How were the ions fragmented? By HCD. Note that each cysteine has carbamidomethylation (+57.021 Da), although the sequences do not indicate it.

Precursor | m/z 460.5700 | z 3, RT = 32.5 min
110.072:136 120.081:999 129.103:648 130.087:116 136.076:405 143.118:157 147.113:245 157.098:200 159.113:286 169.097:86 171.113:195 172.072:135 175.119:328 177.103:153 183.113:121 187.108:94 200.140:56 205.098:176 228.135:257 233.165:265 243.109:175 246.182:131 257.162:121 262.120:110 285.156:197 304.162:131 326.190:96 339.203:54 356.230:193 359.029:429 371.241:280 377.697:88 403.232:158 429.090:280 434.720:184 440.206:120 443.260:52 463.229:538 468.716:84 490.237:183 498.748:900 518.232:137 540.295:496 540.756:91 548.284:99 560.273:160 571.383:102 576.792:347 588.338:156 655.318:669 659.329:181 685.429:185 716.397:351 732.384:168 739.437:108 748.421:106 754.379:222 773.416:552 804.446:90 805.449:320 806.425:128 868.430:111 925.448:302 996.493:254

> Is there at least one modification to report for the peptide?
None to report.

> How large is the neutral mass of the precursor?
1378.688 Da, where the mass equals 3 times (m/z − 1.00728).

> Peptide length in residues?
Residues: 14.

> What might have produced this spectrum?
GGLGVAGNVDHVER [fairly high, 90%]

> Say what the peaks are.
175.119 (y1 +R), 304.162 (y2 +E), 403.232 (y3 +V), 540.295 (y4 +H), 655.318 (y5 +D), 754.379 (y6 +V), 377.697 (y6²⁺), 868.430 (y7 +N), 434.720 (y7²⁺), 925.448 (y8 +G), 463.229 (y8²⁺), 996.493 (y9 +A), 498.748 (y9²⁺), 548.284 (y10²⁺ +V), 576.792 (y11²⁺ +G), 228.135 (b3 +GGL), 285.156 (b4 +G), 490.237 (y9-NH3²⁺), 200.140 (a3), 257.162 (a4), 243.109 (internal AGN), 110.072 (H immonium)

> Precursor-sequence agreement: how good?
-5.2 ppm, based on a calculated m/z of 460.5724.

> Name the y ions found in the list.
y1, y2, y3, y4, y5, y6, y7, y8, y9, y10 and y11.